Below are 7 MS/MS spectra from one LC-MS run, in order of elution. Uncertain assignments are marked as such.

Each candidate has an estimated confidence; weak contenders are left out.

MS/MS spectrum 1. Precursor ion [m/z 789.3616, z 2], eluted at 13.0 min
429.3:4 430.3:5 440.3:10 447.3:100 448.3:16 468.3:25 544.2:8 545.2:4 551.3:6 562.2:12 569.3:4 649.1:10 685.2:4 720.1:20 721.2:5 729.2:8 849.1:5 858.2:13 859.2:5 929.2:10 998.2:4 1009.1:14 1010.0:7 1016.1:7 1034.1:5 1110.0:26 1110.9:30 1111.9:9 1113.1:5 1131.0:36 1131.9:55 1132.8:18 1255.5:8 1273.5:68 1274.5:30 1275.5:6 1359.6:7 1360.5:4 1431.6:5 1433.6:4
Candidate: [iTRAQ8plex]-YTC[Carbamidomethyl]EASN[Deamidated]GSGAR (prob. 0.98)
Error: -0.5 ppm
Bond coverage: 7 of 11
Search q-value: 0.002
Order taken from the database: G8-R12
Peak assignments: 447.3 (y5); 562.2 (y6); 649.1 (y7); 720.1 (y8); 849.1 (y9); 1009.1 (y10); 1110.0 (y11); 468.3 (b1); 569.3 (b2); 729.2 (b3); 858.2 (b4); 929.2 (b5); 1016.1 (b6); 544.2 (y6-H2O); 551.3 (b2-H2O); 998.2 (b6-H2O); 1113.1 (b7-H2O); 440.3 (a1); 448.3 (y5 M+1); 721.2 (y8 M+1); 859.2 (b4 M+1); 1010.0 (y10 M+1)

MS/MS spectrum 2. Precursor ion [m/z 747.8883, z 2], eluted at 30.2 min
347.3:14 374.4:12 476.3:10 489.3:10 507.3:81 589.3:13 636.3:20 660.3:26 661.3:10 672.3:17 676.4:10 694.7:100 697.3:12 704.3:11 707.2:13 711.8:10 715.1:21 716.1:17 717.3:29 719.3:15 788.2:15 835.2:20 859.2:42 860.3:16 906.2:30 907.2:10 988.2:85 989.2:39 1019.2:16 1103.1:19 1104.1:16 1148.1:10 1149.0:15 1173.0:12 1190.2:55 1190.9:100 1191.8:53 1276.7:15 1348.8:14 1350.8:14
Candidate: [iTRAQ8plex]-SN[Deamidated]EAQAIETAR (prob. 0.99)
Error: -0.5 ppm
Bond coverage: 8 of 10
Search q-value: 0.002
Order taken from the database: T9-R11
Peak assignments: 476.3 (y4); 589.3 (y5); 660.3 (y6); 788.2 (y7); 859.2 (y8); 988.2 (y9); 1103.1 (y10); 507.3 (b2); 636.3 (b3); 707.2 (b4); 835.2 (b5); 906.2 (b6); 1019.2 (b7); 1148.1 (b8); 661.3 (y6 M+1); 860.3 (y8 M+1); 907.2 (b6 M+1); 989.2 (y9 M+1); 1104.1 (y10 M+1)

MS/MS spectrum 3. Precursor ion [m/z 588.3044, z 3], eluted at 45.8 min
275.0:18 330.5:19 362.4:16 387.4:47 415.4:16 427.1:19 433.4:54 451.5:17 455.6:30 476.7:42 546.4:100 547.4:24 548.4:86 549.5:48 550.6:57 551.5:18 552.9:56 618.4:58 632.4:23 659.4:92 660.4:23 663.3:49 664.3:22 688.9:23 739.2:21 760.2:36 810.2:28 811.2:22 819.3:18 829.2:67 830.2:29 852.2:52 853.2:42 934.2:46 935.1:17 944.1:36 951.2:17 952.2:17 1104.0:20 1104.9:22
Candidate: [iTRAQ8plex]-QLIC[Carbamidomethyl]DPS[Dehydrated]YIPDR (prob. 0.85); other (prob. 0.15)
Error: -6.4 ppm
Bond coverage: 8 of 11
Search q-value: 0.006
Order taken from the database: P6-S7, P10-R12
Peak assignments: 387.4 (y3); 663.3 (y5); 829.2 (y7); 415.4 (y7²⁺); 552.9 (y9²⁺); 433.4 (b1); 546.4 (b2); 659.4 (b3); 819.3 (b4); 550.6 (b7²⁺); 632.4 (b8²⁺); 688.9 (b9²⁺); 547.4 (b2 M+1); 660.4 (b3 M+1); 664.3 (y5 M+1); 830.2 (y7 M+1)

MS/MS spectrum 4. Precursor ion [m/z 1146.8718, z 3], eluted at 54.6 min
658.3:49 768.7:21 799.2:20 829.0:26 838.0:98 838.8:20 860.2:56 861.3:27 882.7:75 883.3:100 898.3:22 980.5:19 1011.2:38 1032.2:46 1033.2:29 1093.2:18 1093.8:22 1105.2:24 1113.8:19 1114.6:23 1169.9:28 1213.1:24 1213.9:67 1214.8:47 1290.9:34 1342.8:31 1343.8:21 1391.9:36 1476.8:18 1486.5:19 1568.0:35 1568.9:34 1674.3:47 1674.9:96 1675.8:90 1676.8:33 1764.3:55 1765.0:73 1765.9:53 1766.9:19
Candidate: [iTRAQ8plex]-FW[Dioxidation]EVISDEHGIDPTGSYHGDSDLQLER (prob. 0.85); other (prob. 0.15)
Error: -0.5 ppm
Bond coverage: 7 of 26
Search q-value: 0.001
Order taken from the database: F1-D7, G10-D12, P13-T14, G15-Y17, H18-D22, L23-R27
Peak assignments: 658.3 (y5); 1169.9 (y10); 1476.8 (y13); 1674.9 (y15); 838.0 (y15²⁺); 980.5 (y18²⁺); 1113.8 (y20²⁺); 1213.9 (b7); 1342.8 (b8); 1765.0 (b12); 883.3 (b12²⁺); 829.0 (y15-H2O²⁺); 1343.8 (b8 M+1); 1675.8 (y15 M+1); 1765.9 (b12 M+1)

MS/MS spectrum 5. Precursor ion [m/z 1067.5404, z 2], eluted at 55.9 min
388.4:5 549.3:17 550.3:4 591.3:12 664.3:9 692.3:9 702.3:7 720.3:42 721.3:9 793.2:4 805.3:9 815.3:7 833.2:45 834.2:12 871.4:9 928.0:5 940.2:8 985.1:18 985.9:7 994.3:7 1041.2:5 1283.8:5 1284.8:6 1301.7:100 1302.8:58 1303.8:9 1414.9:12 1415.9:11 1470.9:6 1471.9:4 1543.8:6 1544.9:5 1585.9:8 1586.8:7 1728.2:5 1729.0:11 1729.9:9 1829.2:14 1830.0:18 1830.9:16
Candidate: [iTRAQ8plex]-TGQEIPYTFEDRINF (prob. 0.99)
Error: -1.1 ppm
Bond coverage: 11 of 14
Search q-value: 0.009
Order taken from the database: G2-Q3, P6-T8
Peak assignments: 549.3 (y4); 664.3 (y5); 793.2 (y6); 940.2 (y7); 1301.7 (y10); 1414.9 (y11); 1543.8 (y12); 1729.0 (y14); 591.3 (b3); 720.3 (b4); 833.2 (b5); 1470.9 (b10); 1585.9 (b11); 871.4 (b12²⁺); 928.0 (b13²⁺); 985.1 (b14²⁺); 702.3 (b4-H2O); 815.3 (b5-H2O); 692.3 (a4); 805.3 (a5); 550.3 (y4 M+1); 721.3 (b4 M+1); 834.2 (b5 M+1); 1302.8 (y10 M+1); 1415.9 (y11 M+1); 1471.9 (b10 M+1); 1544.9 (y12 M+1); 1586.8 (b11 M+1); 1729.9 (y14 M+1)

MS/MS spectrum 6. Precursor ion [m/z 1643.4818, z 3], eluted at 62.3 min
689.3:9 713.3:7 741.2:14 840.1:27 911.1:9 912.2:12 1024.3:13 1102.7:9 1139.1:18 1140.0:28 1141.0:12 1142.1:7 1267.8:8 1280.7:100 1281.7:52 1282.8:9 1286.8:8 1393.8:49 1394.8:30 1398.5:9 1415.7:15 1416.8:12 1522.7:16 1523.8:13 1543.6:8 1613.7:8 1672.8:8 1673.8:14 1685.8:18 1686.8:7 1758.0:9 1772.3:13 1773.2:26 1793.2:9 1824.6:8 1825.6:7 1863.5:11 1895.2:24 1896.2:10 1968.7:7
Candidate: [iTRAQ8plex]-LC[Carbamidomethyl]YVALDFEQEM[Oxidation]ATAASSSSLEK[iTRAQ8plex]SYELPD[Dehydrated]GQVITIGNER (prob. 0.25); [iTRAQ8plex]-LC[Carbamidomethyl]YVALDFEQEM[Oxidation]ATAASSSSLEK[iTRAQ8plex]SYELPDGQVIT[Dehydrated]IGNER (prob. 0.10); other (prob. 0.65)
Peak assignments under the best match: 689.3 (y6); 1280.7 (y12); 1393.8 (y13); 1522.7 (y14); 1685.8 (y15); 1267.8 (y20²⁺); 1398.5 (y23²⁺); 1895.2 (y32²⁺); 741.2 (b3); 1024.3 (b6); 1286.8 (b8); 1415.7 (b9); 1543.6 (b10); 1672.8 (b11); 1824.6 (b27²⁺); 713.3 (a3); 1613.7 (b24-NH3²⁺ or b24-H2O²⁺); 1281.7 (y12 M+1); 1394.8 (y13 M+1); 1416.8 (b9 M+1); 1523.8 (y14 M+1); 1686.8 (y15 M+1)

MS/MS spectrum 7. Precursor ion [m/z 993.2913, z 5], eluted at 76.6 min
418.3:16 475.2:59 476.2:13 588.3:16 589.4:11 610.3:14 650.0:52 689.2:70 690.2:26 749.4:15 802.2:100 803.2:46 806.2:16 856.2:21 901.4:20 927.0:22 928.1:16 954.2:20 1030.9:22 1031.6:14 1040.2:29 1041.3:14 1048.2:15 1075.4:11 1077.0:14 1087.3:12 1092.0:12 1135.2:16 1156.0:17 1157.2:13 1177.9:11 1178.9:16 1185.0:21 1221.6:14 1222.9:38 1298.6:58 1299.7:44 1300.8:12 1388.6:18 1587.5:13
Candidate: not identified

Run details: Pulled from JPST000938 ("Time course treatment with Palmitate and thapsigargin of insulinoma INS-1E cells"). The sample derives from Rattus rattus. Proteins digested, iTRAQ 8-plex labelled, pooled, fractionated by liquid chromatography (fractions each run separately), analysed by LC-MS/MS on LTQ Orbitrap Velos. Recorded for this sample: material: INS-1E insulinoma cells; strain: INS-1E. The proteins underwent trypsin digestion. MS2 spectra: CID, acquired on LTQ Orbitrap Velos. Fragments were measured at unit resolution, so match them within 0.5 m/z.